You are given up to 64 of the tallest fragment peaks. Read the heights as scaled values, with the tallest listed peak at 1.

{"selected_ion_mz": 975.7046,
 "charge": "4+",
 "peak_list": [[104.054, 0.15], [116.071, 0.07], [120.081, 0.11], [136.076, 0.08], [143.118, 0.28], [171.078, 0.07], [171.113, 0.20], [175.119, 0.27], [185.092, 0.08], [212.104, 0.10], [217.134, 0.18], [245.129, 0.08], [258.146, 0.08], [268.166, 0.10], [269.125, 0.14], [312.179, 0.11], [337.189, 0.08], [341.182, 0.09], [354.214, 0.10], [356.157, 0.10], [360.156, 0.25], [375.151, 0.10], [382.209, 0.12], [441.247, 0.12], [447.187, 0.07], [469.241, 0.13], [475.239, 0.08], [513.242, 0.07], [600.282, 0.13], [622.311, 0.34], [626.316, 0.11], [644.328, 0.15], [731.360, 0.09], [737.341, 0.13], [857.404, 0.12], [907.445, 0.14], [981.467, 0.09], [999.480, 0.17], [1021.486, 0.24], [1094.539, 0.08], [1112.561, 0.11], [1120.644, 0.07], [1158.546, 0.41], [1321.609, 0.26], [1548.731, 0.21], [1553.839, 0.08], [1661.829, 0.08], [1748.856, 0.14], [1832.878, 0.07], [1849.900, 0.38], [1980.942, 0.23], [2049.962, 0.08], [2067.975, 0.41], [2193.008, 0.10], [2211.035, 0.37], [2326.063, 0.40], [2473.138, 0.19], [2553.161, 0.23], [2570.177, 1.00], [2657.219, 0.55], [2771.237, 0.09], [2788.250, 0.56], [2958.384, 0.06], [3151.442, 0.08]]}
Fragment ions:
  104.054 imm. M
  120.081 imm. F
  136.076 imm. Y
  143.118 a(2)
  171.113 b(2)
  175.119 y(1)
  185.092 internal SP
  212.104 internal PN
  217.134 internal PF-CO
  245.129 internal PF
  258.146 b(3)
  269.125 internal PNG
  312.179 y(2)
  341.182 b(4)-H2O
  356.157 internal SPNG
  360.156 internal PFD
  375.151 internal STAD
  382.209 internal PNGI
  447.187 internal SPFD
  475.239 y(3)
  600.282 internal PNGIMS
  622.311 y(4)
  626.316 b(7)-H2O
  644.328 b(7)
  731.360 b(8)
  737.341 y(5)
  857.404 y(21)(3+)
  907.445 y(7)
  981.467 b(11)-H2O
  999.480 b(11)
  1021.486 y(8)
  1112.561 b(12)
  1158.546 y(9)
  1321.609 y(10)
  1548.731 y(12)
  1661.829 y(13)
  1748.856 y(14)
  1832.878 y(15)-NH3
  1849.900 y(15)
  1980.942 y(16)
  2049.962 y(17)-H2O
  2067.975 y(17)
  2193.008 y(18)-H2O
  2211.035 y(18)
  2326.063 y(19)
  2473.138 y(20)
  2553.161 y(21)-NH3
  2570.177 y(21)
  2657.219 y(22)
  2771.237 y(23)-NH3
  2788.250 y(23)
  2958.384 y(25)
  3151.442 y(27)-H2O
Rank 1: GLSTADVSPNGIMSPFDE(me)SMTSLNLYHNGIDFYHR
Posterior probability: 0.65
Runners-up: GLSTADVSPNGIMSPFD(me)ESMTSLNLYHNGIDFYHR [0.20]
Localization is not certain.
From protein: Aryl-phospho-beta-D-glucosidase BglH (bglH, P40740)
Position in protein: 33-67
Protein's organism: Bacillus subtilis

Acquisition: The sample was obtained from Bacillus subtilis subsp. subtilis str. 168. Sample details: strain: 168. Digestion: trypsin. Instrument of acquisition: Q Exactive.